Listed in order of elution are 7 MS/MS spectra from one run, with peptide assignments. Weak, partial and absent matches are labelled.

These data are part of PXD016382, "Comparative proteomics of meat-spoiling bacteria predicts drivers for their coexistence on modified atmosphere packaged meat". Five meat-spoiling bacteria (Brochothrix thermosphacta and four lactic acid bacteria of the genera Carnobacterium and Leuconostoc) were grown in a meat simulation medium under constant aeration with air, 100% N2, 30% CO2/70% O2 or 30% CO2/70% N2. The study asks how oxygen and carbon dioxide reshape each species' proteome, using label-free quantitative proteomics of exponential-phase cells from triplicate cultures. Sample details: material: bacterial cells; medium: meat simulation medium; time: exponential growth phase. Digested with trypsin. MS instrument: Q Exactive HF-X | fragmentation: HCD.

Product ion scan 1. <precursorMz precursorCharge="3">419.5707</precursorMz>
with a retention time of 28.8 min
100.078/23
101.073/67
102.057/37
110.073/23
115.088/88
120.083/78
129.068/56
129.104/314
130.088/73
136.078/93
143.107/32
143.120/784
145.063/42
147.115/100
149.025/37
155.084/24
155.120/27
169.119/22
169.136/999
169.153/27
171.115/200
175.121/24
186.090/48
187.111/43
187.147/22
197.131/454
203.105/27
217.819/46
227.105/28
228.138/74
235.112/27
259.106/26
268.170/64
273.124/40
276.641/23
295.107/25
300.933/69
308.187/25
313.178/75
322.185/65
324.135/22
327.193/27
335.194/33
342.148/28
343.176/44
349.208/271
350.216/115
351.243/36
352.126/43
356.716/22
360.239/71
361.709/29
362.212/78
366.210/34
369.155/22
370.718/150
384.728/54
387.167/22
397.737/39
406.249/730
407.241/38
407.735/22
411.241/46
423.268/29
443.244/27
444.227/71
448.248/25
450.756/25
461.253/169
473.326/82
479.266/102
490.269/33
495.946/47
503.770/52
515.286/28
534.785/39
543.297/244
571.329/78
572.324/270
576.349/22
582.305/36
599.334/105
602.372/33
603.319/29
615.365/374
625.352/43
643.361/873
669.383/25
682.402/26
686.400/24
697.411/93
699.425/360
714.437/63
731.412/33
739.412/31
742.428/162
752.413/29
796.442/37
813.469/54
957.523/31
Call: GLGAGSNPEIGRK picked at isotope +1
P(correct): 99%
Lower-ranked matches: nothing close
Calculated mass: 1254.6680 Da | Matched intensity: 29% | Backbone bonds with an ion: 10 of 12 | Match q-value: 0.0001 | Organism: Carnobacterium divergens | Precursor neutral mass: 1255.690 Da (M+1 peak)
Fragment assignments:
imm. E 102.06
y1-H2O 129.10
y1-NH3 130.09
a2 143.12
y1 147.12
b2 171.12
internal-GAG 186.09
b3 228.14
internal-GSN 259.11
internal-GAGS 273.12
y6^2 350.22
y3 360.24
y7^2 407.24
y8^2 450.76
y4 473.33
y9^2 479.27
y11-NH3^2 534.79
y11^2 543.30
y5 602.37
y6-NH3 682.40
y6 699.43
y7-NH3 796.44
y7 813.47
y9 957.52

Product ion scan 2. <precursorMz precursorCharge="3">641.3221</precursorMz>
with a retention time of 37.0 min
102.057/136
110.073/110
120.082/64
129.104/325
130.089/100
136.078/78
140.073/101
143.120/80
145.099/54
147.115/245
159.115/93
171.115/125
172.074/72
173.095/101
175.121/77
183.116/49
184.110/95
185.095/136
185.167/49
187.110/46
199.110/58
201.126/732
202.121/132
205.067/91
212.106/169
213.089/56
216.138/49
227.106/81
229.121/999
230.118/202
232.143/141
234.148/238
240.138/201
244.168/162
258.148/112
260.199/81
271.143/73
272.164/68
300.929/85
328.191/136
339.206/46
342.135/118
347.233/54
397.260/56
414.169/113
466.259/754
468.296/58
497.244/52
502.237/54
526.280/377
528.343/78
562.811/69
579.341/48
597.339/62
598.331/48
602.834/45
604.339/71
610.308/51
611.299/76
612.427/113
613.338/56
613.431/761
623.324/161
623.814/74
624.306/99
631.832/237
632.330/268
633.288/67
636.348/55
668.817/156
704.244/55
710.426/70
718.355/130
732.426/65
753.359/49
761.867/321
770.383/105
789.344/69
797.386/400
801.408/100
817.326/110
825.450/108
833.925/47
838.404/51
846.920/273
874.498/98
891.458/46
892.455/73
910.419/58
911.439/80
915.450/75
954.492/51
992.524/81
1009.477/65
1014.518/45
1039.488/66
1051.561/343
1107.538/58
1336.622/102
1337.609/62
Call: VEVASVDNDEMKEQISK picked at isotope +1
P(correct): 99%
Lower-ranked matches: nothing close
Calculated mass: 1919.9146 Da | Matched intensity: 38% | Backbone bonds with an ion: 13 of 16 | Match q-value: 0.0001 | Organism: Carnobacterium divergens | Precursor neutral mass: 1920.944 Da (M+1 peak)
Fragment assignments:
imm. E 102.06
y1-H2O 129.10
y1-NH3 130.09
y1 147.12
a2 201.13
y2-H2O 216.14
b2 229.12
y2 234.15
internal-VAS-H2O 240.14
internal-VAS 258.15
b3 328.19
y3 347.23
y5 604.34
y10^2 611.30
y11^2 668.82
y12^2 718.36
y13-NH3^2 753.36
y13^2 761.87
y14^2 797.39
y15-NH3^2 838.40
y15^2 846.92
y16^2 911.44
y8 992.52
y9 1107.54
y11 1336.62

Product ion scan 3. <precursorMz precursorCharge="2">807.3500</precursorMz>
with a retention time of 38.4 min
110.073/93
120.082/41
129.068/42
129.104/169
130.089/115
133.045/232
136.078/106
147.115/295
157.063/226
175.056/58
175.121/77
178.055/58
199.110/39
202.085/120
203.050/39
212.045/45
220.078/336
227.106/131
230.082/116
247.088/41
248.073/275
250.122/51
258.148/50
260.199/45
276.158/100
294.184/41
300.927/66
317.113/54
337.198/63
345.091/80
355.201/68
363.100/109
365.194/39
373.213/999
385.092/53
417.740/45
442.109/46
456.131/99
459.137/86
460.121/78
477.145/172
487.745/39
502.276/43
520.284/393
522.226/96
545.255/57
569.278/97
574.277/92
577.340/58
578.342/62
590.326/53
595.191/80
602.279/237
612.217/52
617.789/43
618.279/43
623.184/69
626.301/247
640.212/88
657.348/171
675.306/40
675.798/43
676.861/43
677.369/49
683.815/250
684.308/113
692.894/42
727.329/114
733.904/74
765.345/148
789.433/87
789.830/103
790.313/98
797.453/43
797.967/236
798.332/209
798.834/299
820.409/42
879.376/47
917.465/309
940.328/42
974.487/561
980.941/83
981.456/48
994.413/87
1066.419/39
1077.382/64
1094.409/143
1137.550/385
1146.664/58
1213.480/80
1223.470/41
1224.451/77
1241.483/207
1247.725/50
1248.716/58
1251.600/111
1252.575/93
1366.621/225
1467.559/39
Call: C[Carbamidomethyl]SN[Deamidated]NYGPYHFPEK
P(correct): 95%
Lower-ranked matches: nothing close
Calculated mass: 1612.6616 Da | Matched intensity: 69% | Backbone bonds with an ion: 12 of 12 | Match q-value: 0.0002 | Precursor neutral mass: 1612.685 Da
Fragment assignments:
imm. H 110.07
imm. F 120.08
y1-H2O 129.10
y1-NH3 130.09
a1 133.05
imm. Y 136.08
y1 147.12
internal-PE-CO 199.11
internal-N[Deamidated]N-CO 202.09
a2 220.08
internal-PE 227.11
internal-N[Deamidated]N 230.08
b2 248.07
y2-H2O 258.15
y2 276.16
internal-SN[Deamidated]N 317.11
b3-H2O 345.09
y3-H2O 355.20
b3 363.10
y3 373.21
b4-H2O 459.14
b4-NH3 460.12
b4 477.15
y8^2 487.75
y4-H2O 502.28
y4 520.28
internal-PYHF 545.26
y9^2 569.28
a5 612.22
y10-NH3^2 617.79
b5-NH3 623.18
y10^2 626.30
b5 640.21
y5 657.35
y11-NH3^2 675.31
y11^2 683.82
y12^2 727.33
prec-NH3^2 798.83
y6 820.41
y7 917.47
b8-NH3 940.33
y8 974.49
a9 1066.42
b9-NH3 1077.38
b9 1094.41
y9 1137.55
a10 1213.48
b10-H2O 1223.47
b10-NH3 1224.45
b10 1241.48
y10 1251.60
y11 1366.62

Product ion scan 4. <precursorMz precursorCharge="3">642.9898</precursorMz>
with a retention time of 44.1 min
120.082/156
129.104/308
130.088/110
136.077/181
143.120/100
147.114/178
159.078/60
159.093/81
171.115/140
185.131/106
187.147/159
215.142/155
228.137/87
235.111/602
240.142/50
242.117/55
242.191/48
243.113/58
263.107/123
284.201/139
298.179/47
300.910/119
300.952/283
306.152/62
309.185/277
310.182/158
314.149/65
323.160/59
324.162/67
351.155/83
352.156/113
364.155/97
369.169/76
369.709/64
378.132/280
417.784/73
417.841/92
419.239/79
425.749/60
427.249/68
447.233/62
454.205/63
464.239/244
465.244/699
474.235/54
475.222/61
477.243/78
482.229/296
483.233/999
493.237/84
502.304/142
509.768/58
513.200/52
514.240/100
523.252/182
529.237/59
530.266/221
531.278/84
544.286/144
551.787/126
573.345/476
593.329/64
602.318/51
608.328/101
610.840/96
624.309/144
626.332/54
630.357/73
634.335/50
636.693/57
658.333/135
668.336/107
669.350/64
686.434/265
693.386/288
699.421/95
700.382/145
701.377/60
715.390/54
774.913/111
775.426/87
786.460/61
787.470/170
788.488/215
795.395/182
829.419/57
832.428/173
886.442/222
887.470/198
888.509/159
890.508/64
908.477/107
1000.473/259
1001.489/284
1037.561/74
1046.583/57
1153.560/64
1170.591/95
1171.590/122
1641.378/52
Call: DFDYVALGHLHNPNASR picked at isotope +1
P(correct): 99%
Lower-ranked matches: nothing close
Calculated mass: 1924.9180 Da | Matched intensity: 21% | Backbone bonds with an ion: 10 of 16 | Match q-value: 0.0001 | Organism: Carnobacterium divergens | Precursor neutral mass: 1925.948 Da (M+1 peak)
Fragment assignments:
imm. F 120.08
imm. Y 136.08
a2 235.11
b2 263.11
b3 378.13
y4 447.23
y5 544.29
y10^2 551.79
y11^2 608.33
y6 658.33
y13^2 693.39
y14^2 774.91
y7 795.40
y15^2 832.43
y8 908.48
b9-H2O 1000.47

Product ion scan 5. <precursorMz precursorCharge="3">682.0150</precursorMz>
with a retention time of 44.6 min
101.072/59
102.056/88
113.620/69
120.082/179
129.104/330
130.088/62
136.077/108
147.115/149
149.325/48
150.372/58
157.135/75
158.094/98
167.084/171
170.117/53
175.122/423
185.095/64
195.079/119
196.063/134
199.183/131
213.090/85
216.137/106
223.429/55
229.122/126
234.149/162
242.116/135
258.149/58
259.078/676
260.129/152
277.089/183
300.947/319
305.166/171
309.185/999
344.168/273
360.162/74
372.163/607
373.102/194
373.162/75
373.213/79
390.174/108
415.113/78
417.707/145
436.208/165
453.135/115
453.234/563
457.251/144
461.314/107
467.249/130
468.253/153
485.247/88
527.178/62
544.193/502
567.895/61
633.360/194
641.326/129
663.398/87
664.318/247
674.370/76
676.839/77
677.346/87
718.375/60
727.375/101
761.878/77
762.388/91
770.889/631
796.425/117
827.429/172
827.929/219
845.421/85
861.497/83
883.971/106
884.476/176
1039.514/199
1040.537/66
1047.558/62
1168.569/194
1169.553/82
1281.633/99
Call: EM[Oxidation]LISTALEDQYGDKVSK picked at isotope +1
P(correct): 99%
Lower-ranked matches: nothing close
Calculated mass: 2041.9878 Da | Matched intensity: 47% | Backbone bonds with an ion: 13 of 17 | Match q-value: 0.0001 | Organism: Carnobacterium divergens | Precursor neutral mass: 2043.023 Da (M+1 peak)
Fragment assignments:
imm. Q 101.07
a1 102.06
y1-H2O 129.10
y1-NH3 130.09
imm. Y 136.08
y1 147.12
b2-CH4SO 213.09
y2-H2O 216.14
y2 234.15
internal-STA-H2O 242.12
b2-H2O 259.08
internal-STA 260.13
b2 277.09
b3-H2O 372.16
internal-ISTA 373.21
b3 390.17
y4 461.31
b4-H2O 485.25
y6 633.36
y11^2 641.33
y12^2 676.84
y12^2 iso1 677.35
y13-H2O^2 718.38
y13^2 727.38
y14-H2O^2 761.88
b7 762.39
y14^2 770.89
y7 796.43
y15^2 827.43
y15^2 iso1 827.93
y16^2 883.97
y16^2 iso1 884.48
y9 1039.51
y10 1168.57
y11 1281.63

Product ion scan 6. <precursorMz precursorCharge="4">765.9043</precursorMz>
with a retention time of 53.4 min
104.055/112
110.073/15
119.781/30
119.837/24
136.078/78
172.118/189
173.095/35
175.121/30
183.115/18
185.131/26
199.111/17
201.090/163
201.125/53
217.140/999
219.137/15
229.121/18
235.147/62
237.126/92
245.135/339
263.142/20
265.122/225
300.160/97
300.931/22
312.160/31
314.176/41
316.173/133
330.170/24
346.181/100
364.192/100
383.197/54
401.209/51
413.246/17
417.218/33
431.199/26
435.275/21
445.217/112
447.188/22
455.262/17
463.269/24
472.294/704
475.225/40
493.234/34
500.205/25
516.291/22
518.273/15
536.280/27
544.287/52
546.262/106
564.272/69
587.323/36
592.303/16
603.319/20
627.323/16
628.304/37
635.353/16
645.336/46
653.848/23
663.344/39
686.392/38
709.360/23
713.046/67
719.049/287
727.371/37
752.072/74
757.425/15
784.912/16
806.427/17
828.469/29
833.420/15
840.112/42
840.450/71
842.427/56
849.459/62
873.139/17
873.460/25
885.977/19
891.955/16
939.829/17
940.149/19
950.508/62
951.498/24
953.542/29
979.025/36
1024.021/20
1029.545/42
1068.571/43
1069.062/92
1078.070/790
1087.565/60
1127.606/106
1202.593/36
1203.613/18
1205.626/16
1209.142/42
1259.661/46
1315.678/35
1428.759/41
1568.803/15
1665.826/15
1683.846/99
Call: none found
Precursor neutral mass: 3059.588 Da

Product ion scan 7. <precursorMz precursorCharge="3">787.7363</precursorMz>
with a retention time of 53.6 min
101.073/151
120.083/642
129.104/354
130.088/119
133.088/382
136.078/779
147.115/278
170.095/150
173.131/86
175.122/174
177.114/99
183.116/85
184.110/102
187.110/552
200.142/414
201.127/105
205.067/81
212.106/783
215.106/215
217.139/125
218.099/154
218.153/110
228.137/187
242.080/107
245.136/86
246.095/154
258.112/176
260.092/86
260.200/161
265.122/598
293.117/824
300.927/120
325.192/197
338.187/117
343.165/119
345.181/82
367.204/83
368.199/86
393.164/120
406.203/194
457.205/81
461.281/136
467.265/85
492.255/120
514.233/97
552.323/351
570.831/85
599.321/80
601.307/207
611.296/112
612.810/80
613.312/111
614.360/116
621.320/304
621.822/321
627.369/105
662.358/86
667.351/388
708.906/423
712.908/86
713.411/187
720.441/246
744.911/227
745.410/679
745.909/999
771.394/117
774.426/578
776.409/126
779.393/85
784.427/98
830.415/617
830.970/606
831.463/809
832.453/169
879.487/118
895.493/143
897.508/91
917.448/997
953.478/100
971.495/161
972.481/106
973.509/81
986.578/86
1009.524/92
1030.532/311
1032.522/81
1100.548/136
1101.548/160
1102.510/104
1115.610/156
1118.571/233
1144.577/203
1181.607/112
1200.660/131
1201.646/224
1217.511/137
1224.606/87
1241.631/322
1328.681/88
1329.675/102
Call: DVQNGLKESFPNLSYDTIYR picked at isotope +2
P(correct): 99%
Lower-ranked matches: nothing close
Calculated mass: 2358.1492 Da | Matched intensity: 35% | Backbone bonds with an ion: 13 of 19 | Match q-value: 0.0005 | Organism: Carnobacterium divergens | Precursor neutral mass: 2360.187 Da (M+2 peak)
Fragment assignments:
imm. Q 101.07
imm. F 120.08
imm. Y 136.08
y1 175.12
a2 187.11
b2 215.11
internal-PNL 325.19
y2 338.19
b3 343.17
internal-KES 345.18
internal-KESF 492.26
b5 514.23
y4 552.32
y10-NH3^2 612.81
y10-NH3^2 iso1 613.31
y10^2 621.32
y10^2 iso1 621.82
y5 667.35
y6 830.42
y7 917.45
b9-H2O 953.48
b9 971.50
y8 1030.53
b10-H2O 1100.55
b10-H2O iso1 1101.55
b10 1118.57
y9 1144.58
y10-NH3 1224.61
y10 1241.63